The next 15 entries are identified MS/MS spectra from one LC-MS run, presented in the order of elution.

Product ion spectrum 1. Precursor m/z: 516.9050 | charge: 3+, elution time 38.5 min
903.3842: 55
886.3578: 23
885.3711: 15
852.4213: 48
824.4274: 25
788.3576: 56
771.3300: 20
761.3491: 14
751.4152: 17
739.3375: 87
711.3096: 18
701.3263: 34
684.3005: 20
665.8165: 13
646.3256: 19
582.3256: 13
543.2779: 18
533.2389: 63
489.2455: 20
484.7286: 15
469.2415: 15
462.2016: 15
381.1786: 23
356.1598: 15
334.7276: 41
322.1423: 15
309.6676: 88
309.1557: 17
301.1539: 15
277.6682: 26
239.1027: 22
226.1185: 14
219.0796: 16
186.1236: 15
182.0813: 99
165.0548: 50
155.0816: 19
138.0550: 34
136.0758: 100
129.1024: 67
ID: AM[Oxidation]KDALDSGKYNGY - 0.99
Matched intensity: 58%
Bonds covered: 9 of 13
Organism: Homo sapiens
Labelled peaks:
- 136.0758: immonium Y
- 155.0816: b2-CH4SO
- 182.0813: y1
- 186.1236: internal-GK
- 219.0796: b2
- 239.1027: y2
- 381.1786: b7²⁺
- 462.2016: b4
- 469.2415: b5-CH4SO
- 533.2389: b5
- 582.3256: b6-CH4SO
- 646.3256: b6
- 665.8165: y12²⁺
- 684.3005: y6-NH3
- 701.3263: y6
- 739.3375: y13²⁺
- 761.3491: b7
- 771.3300: y7-NH3
- 788.3576: y7
- 885.3711: y8-H2O
- 886.3578: y8-NH3
- 903.3842: y8

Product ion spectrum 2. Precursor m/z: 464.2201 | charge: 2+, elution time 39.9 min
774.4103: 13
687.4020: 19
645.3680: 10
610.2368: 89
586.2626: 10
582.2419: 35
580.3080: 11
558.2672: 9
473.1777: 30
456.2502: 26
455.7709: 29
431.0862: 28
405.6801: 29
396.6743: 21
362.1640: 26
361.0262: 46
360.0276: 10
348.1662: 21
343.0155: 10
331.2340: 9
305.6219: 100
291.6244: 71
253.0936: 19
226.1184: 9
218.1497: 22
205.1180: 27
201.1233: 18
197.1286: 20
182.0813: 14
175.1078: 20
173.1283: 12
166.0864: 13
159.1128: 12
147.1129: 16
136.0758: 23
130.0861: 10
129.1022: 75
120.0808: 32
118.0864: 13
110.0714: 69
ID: HDYGHLSV - 0.99
Matched intensity: 48%
Bonds covered: 5 of 7
Organism: Homo sapiens
Labelled peaks:
- 110.0714: immonium H
- 118.0864: y1
- 136.0758: immonium Y
- 173.1283: internal-LS-CO
- 201.1233: internal-LS
- 205.1180: y2
- 253.0936: b2
- 305.6219: b5²⁺
- 362.1640: b6²⁺
- 396.6743: b7-H2O²⁺
- 405.6801: b7²⁺
- 473.1777: b4
- 582.2419: a5
- 610.2368: b5

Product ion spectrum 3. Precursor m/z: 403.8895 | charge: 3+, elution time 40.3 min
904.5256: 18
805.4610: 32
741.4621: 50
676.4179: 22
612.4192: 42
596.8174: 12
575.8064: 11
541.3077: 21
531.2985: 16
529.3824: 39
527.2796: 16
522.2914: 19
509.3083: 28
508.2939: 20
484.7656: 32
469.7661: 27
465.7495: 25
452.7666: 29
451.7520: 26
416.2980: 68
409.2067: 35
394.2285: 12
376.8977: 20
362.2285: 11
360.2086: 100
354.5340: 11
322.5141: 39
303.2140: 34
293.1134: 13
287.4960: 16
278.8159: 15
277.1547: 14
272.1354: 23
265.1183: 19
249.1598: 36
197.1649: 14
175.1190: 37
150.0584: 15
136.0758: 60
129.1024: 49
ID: RDSYRRILM - 0.90
Matched intensity: 19%
Bonds covered: 3 of 8
Labelled peaks:
- 136.0758: immonium Y
- 150.0584: y1
- 272.1354: b2
- 409.2067: b6-NH3²⁺
- 465.7495: b7-NH3²⁺
- 469.7661: y7²⁺
- 522.2914: b8-NH3²⁺
- 527.2796: y8²⁺
Likely interfering peptide: KLYEM[Oxidation]ILKR (3+, m/z 403.91): y1 175.1190, y2 303.2140, y3 416.2980, y4 529.3824, y5 676.4179, y6 805.4610

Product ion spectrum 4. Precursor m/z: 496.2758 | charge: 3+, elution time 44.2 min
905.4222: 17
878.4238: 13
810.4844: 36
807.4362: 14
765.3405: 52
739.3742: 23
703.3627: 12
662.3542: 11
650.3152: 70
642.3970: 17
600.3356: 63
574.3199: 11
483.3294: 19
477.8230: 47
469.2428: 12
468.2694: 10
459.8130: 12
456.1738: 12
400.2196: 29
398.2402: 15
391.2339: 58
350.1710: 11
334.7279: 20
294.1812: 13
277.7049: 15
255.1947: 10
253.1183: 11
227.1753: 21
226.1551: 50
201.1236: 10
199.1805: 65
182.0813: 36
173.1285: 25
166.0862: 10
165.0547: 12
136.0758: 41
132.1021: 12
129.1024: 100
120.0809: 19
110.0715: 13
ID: IKQLVSDEDKAQL - 0.90
Matched intensity: 7%
Bonds covered: 5 of 12
Organism: Homo sapiens
Labelled peaks:
- 132.1021: y1
- 483.3294: b4
- 574.3199: y5
- 703.3627: y6
- 905.4222: y8

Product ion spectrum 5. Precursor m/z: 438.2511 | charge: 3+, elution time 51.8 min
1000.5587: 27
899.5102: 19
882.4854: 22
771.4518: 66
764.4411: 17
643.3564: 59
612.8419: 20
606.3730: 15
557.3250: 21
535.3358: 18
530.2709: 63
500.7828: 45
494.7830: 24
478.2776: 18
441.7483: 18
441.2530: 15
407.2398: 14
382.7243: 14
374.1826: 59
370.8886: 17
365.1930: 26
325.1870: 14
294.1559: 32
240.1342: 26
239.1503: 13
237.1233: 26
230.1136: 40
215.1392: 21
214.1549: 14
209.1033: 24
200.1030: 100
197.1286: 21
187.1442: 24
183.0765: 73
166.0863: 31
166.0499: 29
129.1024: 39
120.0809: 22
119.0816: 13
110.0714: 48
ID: AQITQKIGVHAF - 0.99
Matched intensity: 76%
Bonds covered: 9 of 11
Organism: Homo sapiens
Labelled peaks:
- 110.0714: immonium H
- 120.0809: immonium F
- 166.0863: y1
- 183.0765: b2-NH3
- 187.1442: internal-IT-CO
- 197.1286: internal-IT-H2O
- 200.1030: b2
- 209.1033: internal-HA
- 215.1392: internal-IT
- 230.1136: internal-TQ
- 237.1233: y2
- 294.1559: internal-GVH
- 365.1930: internal-GVHA
- 374.1826: y3
- 407.2398: internal-IGVH
- 441.7483: y8-NH3²⁺
- 500.7828: y9²⁺
- 530.2709: y5
- 557.3250: y10²⁺
- 612.8419: y11-NH3²⁺
- 643.3564: y6
- 771.4518: y7
- 882.4854: y8-NH3
- 899.5102: y8
- 1000.5587: y9

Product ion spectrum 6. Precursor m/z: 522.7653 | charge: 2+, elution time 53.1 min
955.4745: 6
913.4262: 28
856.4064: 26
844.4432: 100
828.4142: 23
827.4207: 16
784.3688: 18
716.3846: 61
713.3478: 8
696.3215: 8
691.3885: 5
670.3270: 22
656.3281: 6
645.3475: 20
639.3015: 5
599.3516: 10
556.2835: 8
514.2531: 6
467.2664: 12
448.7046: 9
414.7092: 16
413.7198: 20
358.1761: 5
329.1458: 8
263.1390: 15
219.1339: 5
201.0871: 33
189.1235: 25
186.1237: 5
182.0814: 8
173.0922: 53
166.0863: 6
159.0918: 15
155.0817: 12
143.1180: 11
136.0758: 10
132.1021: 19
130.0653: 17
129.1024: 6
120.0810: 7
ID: AEQARNWGL - 0.99
Matched intensity: 69%
Bonds covered: 7 of 8
Organism: Homo sapiens
Labelled peaks:
- 132.1021: y1
- 159.0918: immonium W
- 173.0922: a2
- 189.1235: y2
- 201.0871: b2
- 329.1458: b3
- 448.7046: b8-NH3²⁺
- 514.2531: precursor-NH3²⁺
- 556.2835: b5
- 645.3475: y5
- 670.3270: b6
- 716.3846: y6
- 827.4207: y7-NH3
- 828.4142: a7
- 844.4432: y7
- 856.4064: b7
- 913.4262: b8
- 955.4745: y8-H2O

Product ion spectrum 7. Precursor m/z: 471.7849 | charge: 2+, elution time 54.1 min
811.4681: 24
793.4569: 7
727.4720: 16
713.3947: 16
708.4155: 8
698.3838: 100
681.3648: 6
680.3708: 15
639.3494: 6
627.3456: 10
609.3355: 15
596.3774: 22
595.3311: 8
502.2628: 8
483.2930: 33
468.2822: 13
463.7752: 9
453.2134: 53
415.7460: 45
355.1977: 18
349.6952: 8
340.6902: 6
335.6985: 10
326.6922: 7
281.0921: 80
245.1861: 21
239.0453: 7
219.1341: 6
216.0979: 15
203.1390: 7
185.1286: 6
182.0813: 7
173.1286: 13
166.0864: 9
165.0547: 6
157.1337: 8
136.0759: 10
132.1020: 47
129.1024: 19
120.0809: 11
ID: SQKPVSALL - 0.98
Matched intensity: 43%
Bonds covered: 4 of 8
Organism: Homo sapiens
Labelled peaks:
- 132.1020: y1
- 216.0979: b2
- 245.1861: y2
- 340.6902: b7-H2O²⁺
- 349.6952: b7²⁺
- 355.1977: internal-PVSA
- 468.2822: internal-PVSAL
- 609.3355: b6-H2O
- 627.3456: b6
- 680.3708: b7-H2O
- 698.3838: b7
- 727.4720: y7
- 793.4569: b8-H2O
- 811.4681: b8

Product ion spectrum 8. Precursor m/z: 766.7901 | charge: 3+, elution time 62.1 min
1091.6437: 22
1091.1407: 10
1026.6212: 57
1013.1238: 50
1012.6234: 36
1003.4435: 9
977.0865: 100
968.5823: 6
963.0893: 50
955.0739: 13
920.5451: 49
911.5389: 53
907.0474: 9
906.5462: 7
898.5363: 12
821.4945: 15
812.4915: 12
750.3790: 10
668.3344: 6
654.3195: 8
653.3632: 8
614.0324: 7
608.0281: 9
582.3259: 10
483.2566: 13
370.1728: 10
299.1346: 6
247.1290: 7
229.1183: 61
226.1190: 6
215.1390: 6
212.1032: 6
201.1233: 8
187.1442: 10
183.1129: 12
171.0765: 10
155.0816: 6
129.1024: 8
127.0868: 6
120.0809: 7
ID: LIVRYTRKVPQVSTPTLVEV - 0.90
Matched intensity: 55%
Bonds covered: 5 of 19
Organism: Bos taurus
Labelled peaks:
- 187.1442: internal-TL-CO
- 215.1390: internal-TL
- 226.1190: internal-PQ
- 229.1183: y2-H2O
- 247.1290: y2
- 812.4915: b14-H2O²⁺
- 821.4945: b14²⁺
- 911.5389: b16-H2O²⁺
- 920.5451: b16²⁺
- 968.5823: b17-NH3²⁺
- 977.0865: b17²⁺
- 1026.6212: b18²⁺
- 1091.1407: b19²⁺
- 1091.6437: b19²⁺+i

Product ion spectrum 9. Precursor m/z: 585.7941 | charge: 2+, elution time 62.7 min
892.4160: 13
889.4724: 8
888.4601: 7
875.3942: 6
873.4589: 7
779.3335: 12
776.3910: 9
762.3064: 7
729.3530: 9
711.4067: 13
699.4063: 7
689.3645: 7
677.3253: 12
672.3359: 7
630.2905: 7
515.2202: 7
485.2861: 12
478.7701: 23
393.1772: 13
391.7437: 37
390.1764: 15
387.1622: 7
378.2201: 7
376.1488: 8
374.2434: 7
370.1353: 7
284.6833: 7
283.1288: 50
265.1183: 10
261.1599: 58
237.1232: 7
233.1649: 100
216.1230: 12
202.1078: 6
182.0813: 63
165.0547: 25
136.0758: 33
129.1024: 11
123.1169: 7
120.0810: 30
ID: FIISNGGAQTY - 0.99
Matched intensity: 59%
Bonds covered: 5 of 10
Organism: Homo sapiens
Labelled peaks:
- 120.0810: immonium F
- 136.0758: immonium Y
- 182.0813: y1
- 233.1649: a2
- 261.1599: b2
- 265.1183: y2-H2O
- 283.1288: y2
- 374.2434: b3
- 393.1772: y3-H2O
- 672.3359: b7-NH3
- 689.3645: b7
- 779.3335: y8-H2O
- 888.4601: b9
- 892.4160: y9-H2O

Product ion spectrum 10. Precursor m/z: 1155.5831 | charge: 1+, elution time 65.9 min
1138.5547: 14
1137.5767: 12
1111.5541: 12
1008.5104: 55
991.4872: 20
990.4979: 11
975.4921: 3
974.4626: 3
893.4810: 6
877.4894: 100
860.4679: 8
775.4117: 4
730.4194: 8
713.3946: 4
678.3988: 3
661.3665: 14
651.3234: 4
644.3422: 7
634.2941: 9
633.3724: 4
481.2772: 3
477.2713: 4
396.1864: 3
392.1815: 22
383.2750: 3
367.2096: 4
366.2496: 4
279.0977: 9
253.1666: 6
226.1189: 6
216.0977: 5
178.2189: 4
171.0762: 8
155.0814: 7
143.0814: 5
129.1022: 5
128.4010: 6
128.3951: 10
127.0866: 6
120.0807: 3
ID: YDLLRNTNF - 0.99
Matched intensity: 55%
Bonds covered: 6 of 8
Organism: Homo sapiens
Labelled peaks:
- 120.0807: immonium F
- 216.0977: internal-NT
- 279.0977: b2
- 383.2750: internal-LLR
- 392.1815: b3
- 633.3724: a5
- 634.2941: y5-NH3
- 644.3422: b5-NH3
- 651.3234: y5
- 661.3665: b5
- 775.4117: b6
- 860.4679: y7-NH3
- 877.4894: y7
- 975.4921: y8-NH3
- 990.4979: b8
- 1137.5767: precursor-H2O
- 1138.5547: precursor-NH3

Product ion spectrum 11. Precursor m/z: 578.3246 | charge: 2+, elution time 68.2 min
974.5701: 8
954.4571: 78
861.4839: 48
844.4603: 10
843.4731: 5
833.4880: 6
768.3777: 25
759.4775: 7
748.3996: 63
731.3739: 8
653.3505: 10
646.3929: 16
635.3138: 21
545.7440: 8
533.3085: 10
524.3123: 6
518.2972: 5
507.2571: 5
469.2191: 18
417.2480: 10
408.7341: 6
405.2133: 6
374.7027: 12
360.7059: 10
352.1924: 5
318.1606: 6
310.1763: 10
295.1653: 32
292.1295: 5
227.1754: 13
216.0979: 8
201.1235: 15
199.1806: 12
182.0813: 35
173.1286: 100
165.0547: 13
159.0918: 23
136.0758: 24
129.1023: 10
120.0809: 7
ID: SQKYQILLY - 0.95
Matched intensity: 43%
Bonds covered: 6 of 8
Organism: Homo sapiens
Labelled peaks:
- 136.0758: immonium Y
- 182.0813: y1
- 216.0979: b2
- 295.1653: y2
- 318.1606: b5²⁺
- 374.7027: b6²⁺
- 405.2133: internal-YQI
- 507.2571: b4
- 518.2972: internal-YQIL
- 533.3085: internal-KYQI
- 635.3138: b5
- 731.3739: b6-NH3
- 748.3996: b6
- 833.4880: a7
- 843.4731: b7-H2O
- 844.4603: b7-NH3
- 861.4839: b7
- 974.5701: b8

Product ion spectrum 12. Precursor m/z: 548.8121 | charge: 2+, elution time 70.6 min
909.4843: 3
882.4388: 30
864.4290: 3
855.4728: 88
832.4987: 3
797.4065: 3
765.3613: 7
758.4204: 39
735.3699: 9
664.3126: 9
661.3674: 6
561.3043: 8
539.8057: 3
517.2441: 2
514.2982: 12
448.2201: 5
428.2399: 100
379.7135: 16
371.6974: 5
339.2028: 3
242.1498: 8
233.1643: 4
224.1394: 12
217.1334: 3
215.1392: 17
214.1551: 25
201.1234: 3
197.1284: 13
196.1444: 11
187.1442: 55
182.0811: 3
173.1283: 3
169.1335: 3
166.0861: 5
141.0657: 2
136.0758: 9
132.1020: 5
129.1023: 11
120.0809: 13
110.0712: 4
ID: QLPPFPREL - 0.99
Matched intensity: 59%
Bonds covered: 5 of 8
Organism: Homo sapiens
Labelled peaks:
- 120.0809: immonium F
- 132.1020: y1
- 214.1551: a2
- 224.1394: b2-H2O
- 242.1498: b2
- 339.2028: b3
- 379.7135: y6²⁺
- 428.2399: y7²⁺
- 514.2982: y4
- 539.8057: precursor-H2O²⁺
- 661.3674: y5
- 758.4204: y6
- 855.4728: y7

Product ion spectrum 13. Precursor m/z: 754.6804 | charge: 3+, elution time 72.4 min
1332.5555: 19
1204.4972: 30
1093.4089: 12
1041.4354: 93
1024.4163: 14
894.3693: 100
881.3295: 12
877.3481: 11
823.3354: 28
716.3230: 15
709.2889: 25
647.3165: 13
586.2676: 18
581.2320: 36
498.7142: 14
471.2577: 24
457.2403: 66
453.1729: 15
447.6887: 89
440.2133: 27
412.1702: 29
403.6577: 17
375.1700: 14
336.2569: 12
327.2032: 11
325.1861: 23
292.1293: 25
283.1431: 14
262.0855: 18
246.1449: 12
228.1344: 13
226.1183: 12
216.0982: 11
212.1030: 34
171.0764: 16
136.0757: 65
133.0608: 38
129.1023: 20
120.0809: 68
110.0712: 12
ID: HDEAQQNAFYQVLNM[Oxidation]PNLN - 0.99
Matched intensity: 84%
Bonds covered: 12 of 18
Organism: Staphylococcus aureus
Labelled peaks:
- 110.0712: immonium H
- 120.0809: immonium F
- 133.0608: y1
- 136.0757: immonium Y
- 212.1030: internal-PN
- 228.1344: y2-H2O
- 246.1449: y2
- 262.0855: internal-NM[Oxidation]
- 292.1293: internal-YQ
- 325.1861: internal-PNL
- 327.2032: internal-VLN
- 375.1700: internal-LNM[Oxidation]
- 403.6577: b7-NH3²⁺
- 412.1702: b7²⁺
- 440.2133: y4-NH3
- 447.6887: b8²⁺
- 453.1729: b4
- 457.2403: y4
- 581.2320: b5
- 709.2889: b6
- 716.3230: b12²⁺
- 823.3354: b7
- 877.3481: b8-NH3
- 894.3693: b8
- 1024.4163: b9-NH3
- 1041.4354: b9
- 1204.4972: b10
- 1332.5555: b11

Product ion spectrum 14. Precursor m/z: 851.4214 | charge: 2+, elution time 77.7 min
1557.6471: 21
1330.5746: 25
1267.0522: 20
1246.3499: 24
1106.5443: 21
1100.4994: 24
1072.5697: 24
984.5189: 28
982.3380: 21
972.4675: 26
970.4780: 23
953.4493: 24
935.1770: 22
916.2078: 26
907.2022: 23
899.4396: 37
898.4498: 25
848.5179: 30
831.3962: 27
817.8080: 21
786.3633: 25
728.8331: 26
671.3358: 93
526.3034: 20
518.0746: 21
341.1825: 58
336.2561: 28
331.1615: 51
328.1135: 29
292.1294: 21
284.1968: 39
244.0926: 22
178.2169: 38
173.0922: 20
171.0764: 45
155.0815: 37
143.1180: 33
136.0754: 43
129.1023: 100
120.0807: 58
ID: GLLDADFALDPDKPTN - 0.90
Matched intensity: 36%
Bonds covered: 6 of 15
Organism: Homo sapiens
Labelled peaks:
- 120.0807: immonium F
- 143.1180: a2
- 284.1968: b3
- 328.1135: internal-DPD
- 331.1615: y3
- 341.1825: internal-PDK
- 671.3358: y6
- 786.3633: y7
- 899.4396: y8
- 953.4493: y9-NH3
- 970.4780: y9

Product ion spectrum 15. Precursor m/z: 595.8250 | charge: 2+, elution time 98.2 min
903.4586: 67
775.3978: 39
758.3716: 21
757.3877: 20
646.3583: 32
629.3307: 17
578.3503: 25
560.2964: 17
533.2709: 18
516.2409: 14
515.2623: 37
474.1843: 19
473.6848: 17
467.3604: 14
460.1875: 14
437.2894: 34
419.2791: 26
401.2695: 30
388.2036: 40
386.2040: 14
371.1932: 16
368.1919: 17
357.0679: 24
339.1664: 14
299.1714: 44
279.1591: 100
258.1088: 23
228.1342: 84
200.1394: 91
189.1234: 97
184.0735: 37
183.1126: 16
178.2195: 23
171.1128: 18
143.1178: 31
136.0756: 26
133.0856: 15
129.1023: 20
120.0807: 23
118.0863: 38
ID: NLASFIEQVAV - 0.99
Matched intensity: 57%
Bonds covered: 9 of 10
Organism: Homo sapiens
Labelled peaks:
- 118.0863: y1
- 120.0807: immonium F
- 171.1128: y2-H2O
- 189.1234: y2
- 200.1394: a2
- 228.1342: b2
- 258.1088: internal-EQ
- 299.1714: b3
- 368.1919: b4-H2O
- 371.1932: internal-IEQ
- 386.2040: b4
- 515.2623: b5-H2O
- 516.2409: b5-NH3
- 533.2709: b5
- 629.3307: b6-NH3
- 646.3583: b6
- 757.3877: b7-H2O
- 758.3716: b7-NH3
- 775.3978: b7
- 903.4586: b8

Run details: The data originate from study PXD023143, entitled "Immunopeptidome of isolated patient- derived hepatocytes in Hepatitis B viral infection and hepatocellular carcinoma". The biological material was derived from Homo sapiens. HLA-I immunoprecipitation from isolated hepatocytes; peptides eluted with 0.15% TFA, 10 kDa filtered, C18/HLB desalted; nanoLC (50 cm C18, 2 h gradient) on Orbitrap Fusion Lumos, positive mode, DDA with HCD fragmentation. Sample details: extract: HLA-I bound peptides (immunoprecipitation). No enzymatic digestion preceded the measurement of these peptides. Measured on Orbitrap Fusion Lumos (HCD).